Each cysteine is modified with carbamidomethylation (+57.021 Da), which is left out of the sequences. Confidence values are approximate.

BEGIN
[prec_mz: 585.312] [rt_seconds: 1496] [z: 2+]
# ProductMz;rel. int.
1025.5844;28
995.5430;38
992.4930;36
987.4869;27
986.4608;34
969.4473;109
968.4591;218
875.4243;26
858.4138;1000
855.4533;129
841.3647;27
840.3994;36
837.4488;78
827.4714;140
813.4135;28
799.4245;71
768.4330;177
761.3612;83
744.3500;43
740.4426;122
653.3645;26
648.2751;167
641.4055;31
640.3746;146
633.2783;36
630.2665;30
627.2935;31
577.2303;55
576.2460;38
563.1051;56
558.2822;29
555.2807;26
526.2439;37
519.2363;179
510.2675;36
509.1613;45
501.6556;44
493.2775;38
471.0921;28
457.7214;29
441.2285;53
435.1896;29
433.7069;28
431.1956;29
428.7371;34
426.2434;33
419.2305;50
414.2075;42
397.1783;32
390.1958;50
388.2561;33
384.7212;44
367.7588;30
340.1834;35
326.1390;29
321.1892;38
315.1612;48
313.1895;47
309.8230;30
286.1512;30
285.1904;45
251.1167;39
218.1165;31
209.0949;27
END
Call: REQLLQSPAQ - 99%
Elemental formula: C49H84N16O17
Calculated monoisotopic mass: 1168.6200 Da
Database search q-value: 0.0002
Protein match: Acylglycerol kinase, mitochondrial (AGK, A6QR07)
Organism: Bos taurus
Order not fixed by the main ion series: R1-E2, A9-Q10
Assignments: 218.1165: y2; 286.1512: b2; 315.1612: y3; 384.7212: b6^2+; 397.1783: b3-NH3; 414.2075: b3; 419.2305: b7-H2O^2+; 510.2675: b4-NH3; 640.3746: b5; 740.4426: a6; 768.4330: b6; 827.4714: a7; 837.4488: b7-H2O; 855.4533: b7
Looks chimeric with: ALQPLEEGEGK [z=2] - 390.1958: y4; 519.2363: y5; 761.3612: y7; 858.4138: y8

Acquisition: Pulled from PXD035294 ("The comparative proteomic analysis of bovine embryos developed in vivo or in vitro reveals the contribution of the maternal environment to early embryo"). Organism of origin: Bos taurus. Recorded for this sample: material: pool of 4 embryos; time: 4-6 cell stage. The protease here was trypsin. MS/MS acquired on timsTOF.